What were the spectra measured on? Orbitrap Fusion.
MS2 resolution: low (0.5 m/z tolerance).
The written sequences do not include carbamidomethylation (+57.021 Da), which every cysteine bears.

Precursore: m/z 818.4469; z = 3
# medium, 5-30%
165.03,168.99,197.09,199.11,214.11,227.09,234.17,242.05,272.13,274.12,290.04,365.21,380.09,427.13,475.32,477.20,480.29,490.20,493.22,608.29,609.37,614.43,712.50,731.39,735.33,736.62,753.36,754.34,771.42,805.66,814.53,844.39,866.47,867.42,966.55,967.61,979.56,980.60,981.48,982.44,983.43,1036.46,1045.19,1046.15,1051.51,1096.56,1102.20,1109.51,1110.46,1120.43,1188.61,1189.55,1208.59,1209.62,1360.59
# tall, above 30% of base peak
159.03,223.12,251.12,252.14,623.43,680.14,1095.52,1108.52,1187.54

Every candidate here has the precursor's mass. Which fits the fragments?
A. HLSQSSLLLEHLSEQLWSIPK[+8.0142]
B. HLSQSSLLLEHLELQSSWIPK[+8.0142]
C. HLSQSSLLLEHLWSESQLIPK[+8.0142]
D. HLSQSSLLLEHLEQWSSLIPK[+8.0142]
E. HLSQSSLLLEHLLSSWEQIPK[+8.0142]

Selected: E, HLSQSSLLLEHLLSSWEQIPK[+8.0142]. The counts of b and y ions that match are 15 for A, 16 for B, 14 for C, 15 for D and 18 for E.

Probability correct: 0.99
Fragment ions: [(159.03, "imm. W"), (223.12, "a2"), (251.12, "b2"), (252.14, "y2"), (365.21, "y3"), (475.32, "y4-H2O"), (490.20, "b9++"), (493.22, "y4"), (614.43, "b11-H2O++"), (623.43, "b11++"), (680.14, "b12++"), (735.33, "b7-H2O or y19+++"), (736.62, "b13++"), (753.36, "b7"), (754.34, "b7 iso1"), (814.53, "b15-H2O++"), (866.47, "b8"), (867.42, "b8 iso1"), (979.56, "b9"), (981.48, "b17++"), (982.44, "y8"), (983.43, "y8 iso1"), (1045.19, "b18++"), (1095.52, "y9"), (1096.56, "y9 iso1"), (1102.20, "y19++"), (1108.52, "b10"), (1109.51, "b10 iso1"), (1208.59, "y10"), (1209.62, "y10 iso1")]